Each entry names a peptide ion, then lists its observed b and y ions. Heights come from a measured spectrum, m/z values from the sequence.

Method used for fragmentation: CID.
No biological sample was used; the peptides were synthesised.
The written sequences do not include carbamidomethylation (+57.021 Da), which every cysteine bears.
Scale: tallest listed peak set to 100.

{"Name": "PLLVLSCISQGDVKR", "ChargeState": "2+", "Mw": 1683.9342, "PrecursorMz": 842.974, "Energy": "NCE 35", "m_z": [303.214,324.228,395.214,402.282,423.297,451.756,517.309,531.772,536.381,574.331,575.288,623.413,631.830,681.364,702.389,737.906,755.919,783.443,789.421,794.448,896.527,902.505,983.559,1062.536,1111.618,1149.568,1168.639,1262.652,1283.666,1361.721,1382.735,1474.805,1510.830], "intensity": [4,28,20,21,27,3,6,5,14,26,9,11,10,25,26,51,10,14,67,11,8,25,4,39,7,100,3,68,18,16,4,5,8], "annotation": ["y2","b3","y7++","y3","b4","y8++","y4","y9++","b5","y5","y10++","b6","y11++","y12++","y6","y13++","b14++","b7","y7","y14++","b8","y8","b9","y9","b10","y10","b11","y11","b12","y12","b13","y13","b14"]}

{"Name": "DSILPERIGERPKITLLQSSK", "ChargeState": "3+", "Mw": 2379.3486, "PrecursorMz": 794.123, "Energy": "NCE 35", "m_z": [316.150,321.177,429.234,449.235,557.845,562.320,633.844,635.896,655.330,675.404,682.370,700.417,728.928,746.418,776.451,785.470,802.960,811.431,853.483,863.520,889.535,910.025,924.515,928.042,966.568,976.568,981.536,1017.630,1030.597,1033.110,1074.113,1089.652,1110.579,1114.683,1117.629], "intensity": [7,10,2,5,2,7,37,12,5,7,2,7,10,12,49,34,2,5,5,22,5,20,5,7,56,29,5,12,100,7,29,5,17,24,17], "annotation": ["b3","y3","b4","y4","y10++","y5","b11++","y11++","b6","y6","b12++","y12++","y13++","b13++","y7","y14++","b14++","b7","b15++","y15++","y8","b16++","b8","y16++","b17++","y17++","b9","y9","b18++","y18++","b19++","y19++","b10","y10","b20++"]}

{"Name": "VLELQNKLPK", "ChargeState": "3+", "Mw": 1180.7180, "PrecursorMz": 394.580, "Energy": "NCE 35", "m_z": [147.113,213.160,244.166,300.197,342.202,357.250,420.769,469.787,485.345,518.313,541.832,583.345], "intensity": [3,17,2,2,2,1,9,2,100,2,41,69], "annotation": ["y1","b2","y2","y5++","b3","y3","y7++","b8++","y4","b9++","y9++","b5"]}

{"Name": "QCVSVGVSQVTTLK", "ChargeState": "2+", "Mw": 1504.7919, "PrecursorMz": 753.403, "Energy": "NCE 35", "m_z": [289.096,361.245,388.165,462.292,561.361,574.265,631.287,689.419,730.355,776.451,875.520,932.541,1031.609,1044.514,1118.642,1217.710], "intensity": [4,4,7,11,7,7,2,11,7,48,9,100,15,2,26,15], "annotation": ["b2","y3","b3","y4","y5","b5","b6","y6","b7","y7","y8","y9","y10","b10","y11","y12"]}

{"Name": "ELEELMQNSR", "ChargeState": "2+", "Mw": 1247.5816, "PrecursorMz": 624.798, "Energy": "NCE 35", "m_z": [243.134,262.151,318.150,372.177,374.692,376.194,439.213,501.219,503.735,504.252,560.277,614.303,635.293,745.344,748.377,873.402,877.420,987.445,1006.462,1074.477,1119.546], "intensity": [9,30,11,13,4,50,4,13,11,80,15,26,100,26,61,17,33,22,22,15,4], "annotation": ["b2","y2","y5++","b3","y6++","y3","y7++","b4","y8++","y4","y9++","b5","y5","b6","y6","b7","y7","b8","y8","b9","y9"]}

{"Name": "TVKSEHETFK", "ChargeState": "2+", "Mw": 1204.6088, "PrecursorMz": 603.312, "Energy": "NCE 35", "m_z": [201.123,273.150,294.181,329.218,331.169,341.680,395.229,395.690,416.250,439.206,456.725,503.254,524.271,530.259,545.293,552.788,661.330,682.352,790.373,811.394,877.405,912.442,1005.500,1059.510], "intensity": [4,1,3,3,2,4,7,2,3,5,6,100,7,6,8,7,12,5,8,8,43,4,24,10], "annotation": ["b2","b5++","y2","b3","y5++","b6++","y3","y6++","b4","y7++","b8++","y8++","y4","b9++","b5","y9++","y5","b6","y6","b7","y7","b8","y8","b9"]}

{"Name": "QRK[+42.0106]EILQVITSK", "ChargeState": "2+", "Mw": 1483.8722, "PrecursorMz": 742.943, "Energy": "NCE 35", "m_z": [234.145,285.167,335.193,338.205,405.745,448.277,451.289,455.272,469.775,515.811,519.309,547.345,575.851,584.315,600.864,626.375,669.891,675.404,678.914,697.399,788.488,810.483,901.572,938.542,1030.614,1037.610,1150.694,1200.720,1251.742,1338.774,1356.821], "intensity": [10,4,49,1,7,39,2,16,18,11,40,30,9,20,2,11,15,20,20,28,21,28,18,48,6,71,100,12,39,24,9], "annotation": ["y2","b2","y3","y6++","b6++","y4","y8++","b3","b7++","y9++","b8++","y5","b9++","b4","y10++","b10++","b11++","y6","y11++","b5","y7","b6","y8","b7","y9","b8","b9","y10","b10","b11","y11"]}

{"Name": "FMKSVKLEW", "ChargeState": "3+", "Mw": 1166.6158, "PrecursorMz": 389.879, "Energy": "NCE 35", "m_z": [204.109,205.097,247.625,279.116,288.163,297.159,334.140,361.207,381.213,417.749,445.261,447.224,482.270,494.243,510.781,575.319,593.312], "intensity": [2,53,2,12,4,6,4,10,20,10,18,2,100,2,43,22,6], "annotation": ["b3++","y1","b4++","b2","y4++","b5++","y2","b6++","y6++","b7++","y7++","y3","b8++","b4","y8++","y4","b5"]}

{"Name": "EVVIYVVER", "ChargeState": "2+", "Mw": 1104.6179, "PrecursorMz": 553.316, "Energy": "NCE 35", "m_z": [175.119,229.118,304.162,328.187,389.727,403.230,439.261,441.271,502.298,604.334,665.362,703.403,778.446,802.471,877.514,931.513], "intensity": [2,8,14,10,5,36,7,8,37,4,100,4,28,3,20,1], "annotation": ["y1","b2","y2","b3","y6++","y3","y7++","b4","y4","b5","y5","b6","y6","b7","y7","b8"]}

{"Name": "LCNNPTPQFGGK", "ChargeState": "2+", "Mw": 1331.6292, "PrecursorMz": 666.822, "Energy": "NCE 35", "m_z": [204.134,261.156,274.122,388.165,408.224,416.222,473.243,502.208,530.265,536.283,599.261,610.280,633.336,700.308,734.383,797.361,831.436,925.420,945.479,1059.522,1072.488,1129.510,1186.531], "intensity": [2,11,20,5,22,2,2,38,2,5,7,15,71,18,12,1,100,9,18,44,8,3,3], "annotation": ["y2","y3","b2","b3","y4","y8++","y9++","b4","y10++","y5","b5","y11++","y6","b6","y7","b7","y8","b8","y9","y10","b9","b10","b11"]}

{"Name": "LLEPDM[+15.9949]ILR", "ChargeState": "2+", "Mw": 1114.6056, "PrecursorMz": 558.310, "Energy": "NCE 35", "m_z": [175.119,227.175,288.203,332.178,356.218,380.705,401.287,445.226,453.271,501.768,548.323,663.349,715.333,760.402,828.417,889.445,941.501,1002.529], "intensity": [5,29,6,3,23,9,4,28,2,14,4,2,3,100,3,40,4,1], "annotation": ["y1","b2","y2","y5++","b3","y6++","y3","y7++","b4","y8++","y4","y5","b6","y6","b7","y7","b8","y8"]}

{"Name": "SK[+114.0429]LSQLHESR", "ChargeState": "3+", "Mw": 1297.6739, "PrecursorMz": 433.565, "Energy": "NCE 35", "m_z": [262.151,264.630,321.172,329.680,330.177,385.201,386.222,391.194,443.261,454.751,485.259,519.272,528.253,530.293,606.328,641.337,658.352,769.395,771.436], "intensity": [12,9,6,3,11,6,2,13,5,2,100,4,19,2,2,9,3,1,2], "annotation": ["y2","y4++","y5++","b5++","b2","y6++","b6++","y3","b3","b7++","y8++","b8++","y4","b4","y9++","y5","b5","y6","b6"]}

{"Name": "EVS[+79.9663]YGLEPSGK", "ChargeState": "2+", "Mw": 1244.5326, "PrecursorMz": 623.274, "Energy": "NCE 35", "m_z": [204.134,229.118,291.166,388.219,396.117,509.218,517.262,558.752,559.180,616.201,630.346,687.367,850.430,858.328,1017.429,1116.497], "intensity": [2,2,2,100,2,10,50,4,5,1,6,24,5,3,10,1], "annotation": ["y2","b2","y3","y4","b3","y9++","y5","y10++","b4","b5","y6","y7","y8","b7","y9","y10"]}

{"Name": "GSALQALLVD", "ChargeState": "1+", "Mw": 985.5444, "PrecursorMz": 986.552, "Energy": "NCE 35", "m_z": [528.278,641.362,658.377,754.446,771.461,853.514,929.530], "intensity": [2,8,2,38,1,100,2], "annotation": ["b6","b7","y6","b8","y7","b9","y9"]}